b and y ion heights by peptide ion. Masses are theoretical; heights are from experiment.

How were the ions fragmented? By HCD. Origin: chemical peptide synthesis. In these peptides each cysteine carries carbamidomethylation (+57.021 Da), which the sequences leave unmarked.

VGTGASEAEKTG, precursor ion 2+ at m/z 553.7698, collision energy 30
157.0972	460	b(2)
177.0870	470	y(2)
258.1448	330	b(3)
305.1819	410	y(3)
315.1663	60	b(4)
386.2034	120	b(5)
434.2245	270	y(4)
475.7249	340	y(10) 2+
504.2356	180	y(11) 2+
505.2617	500	y(5)
602.2780	60	b(7)
634.3043	250	y(6)
673.3151	80	b(8)
721.3363	999	y(7)
792.3734	350	y(8)
802.3577	110	b(9)
849.3948	809	y(9)
930.4527	90	b(10)
950.4425	420	y(10)
1007.4640	849	y(11)

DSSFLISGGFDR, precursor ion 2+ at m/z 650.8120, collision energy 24
175.1190	30	y(1)
203.0663	30	b(2)
290.0983	70	b(3)
290.1459	20	y(2)
376.1903	20	y(7) 2+
432.7323	20	y(8) 2+
437.1667	160	b(4)
437.2143	10	y(3)
494.2358	70	y(4)
506.2665	20	y(9) 2+
549.7825	20	y(10) 2+
550.2507	320	b(5)
551.2573	450	y(5)
638.2892	999	y(6)
663.3348	120	b(6)
750.3668	60	b(7)
751.3734	809	y(7)
864.4574	400	y(8)
1011.5258	110	y(9)
1098.5579	40	y(10)

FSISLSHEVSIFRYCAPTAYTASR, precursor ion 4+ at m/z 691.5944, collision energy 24
175.1190	62	y(1)
217.6215	62	y(4) 2+
235.1077	562	b(2)
262.1510	62	y(2)
299.1532	146	y(5) 2+
333.1881	250	y(3)
348.1918	42	b(3)
433.7220	458	y(8) 2+
434.2358	624	y(4)
451.2243	42	b(8) 2+
500.7585	62	b(9) 2+
544.2745	42	b(10) 2+
597.2991	583	y(5)
609.6346	42	b(15) 3+
633.3137	62	b(16) 3+
635.3399	104	b(6)
668.3362	416	y(6)
674.3508	104	b(12) 2+
699.3472	125	b(18) 3+
710.3459	62	y(18) 3+
739.3566	187	y(19) 3+
752.4014	62	b(13) 2+
769.3839	187	y(7)
772.3988	42	b(7)
777.0513	125	y(20) 3+
777.3807	166	b(20) 3+
782.3723	104	y(13) 2+
806.0620	853	y(21) 3+
833.9330	62	b(14) 2+
838.9143	104	y(14) 2+
843.7567	999	y(22) 3+
866.4366	229	y(8)
872.7673	687	y(23) 3+
882.4303	270	y(15) 2+
901.4414	83	b(8)
913.9484	166	b(15) 2+
931.9645	104	y(16) 2+
949.4669	603	b(16) 2+
996.4858	62	y(17) 2+
1000.5098	42	b(9)
1048.5171	125	b(18) 2+
1084.0356	208	b(19) 2+
1108.5312	42	y(19) 2+
1165.5674	42	b(20) 2+

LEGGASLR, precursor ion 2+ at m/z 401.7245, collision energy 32
175.1190	110	y(1)
243.1339	100	b(2)
288.2030	20	y(2)
375.2350	70	y(3)
446.2722	30	y(4)
503.2936	60	y(5)
560.3151	999	y(6)
689.3577	350	y(7)

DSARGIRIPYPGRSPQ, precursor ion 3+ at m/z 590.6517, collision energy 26
147.0764	999	y(1)
244.1292	500	y(2)
378.7092	250	b(7) 2+
641.3365	749	y(6)

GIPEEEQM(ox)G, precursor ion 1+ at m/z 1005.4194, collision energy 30
223.0747	430	y(2)
351.1333	539	y(3)
397.2082	190	b(4)
480.1759	120	y(4)
526.2507	270	b(5)
655.2933	350	b(6)
783.3519	400	b(7)
835.3138	999	y(7)
930.3873	140	b(8)

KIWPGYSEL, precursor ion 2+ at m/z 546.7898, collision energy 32
132.1019	719	y(1)
242.1863	130	b(2)
261.1445	90	y(2)
348.1765	90	y(3)
428.2656	829	b(3)
511.2399	40	y(4)
525.3184	30	b(4)
582.3398	230	b(5)
665.3141	999	y(6)
745.4032	360	b(6)
832.4352	260	b(7)
851.3934	120	y(7)
961.4778	360	b(8)

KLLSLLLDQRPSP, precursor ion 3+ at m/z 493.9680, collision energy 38
116.0706	380	y(1)
203.1026	60	y(2)
242.1863	70	b(2)
300.1554	150	y(3)
355.2704	140	b(3)
442.3024	150	b(4)
456.2565	130	y(4)
555.3865	609	b(5)
584.3151	999	y(5)
590.8743	10	b(10) 2+
668.4705	320	b(6)
699.3420	809	y(6)
812.4261	350	y(7)
925.5101	30	y(8)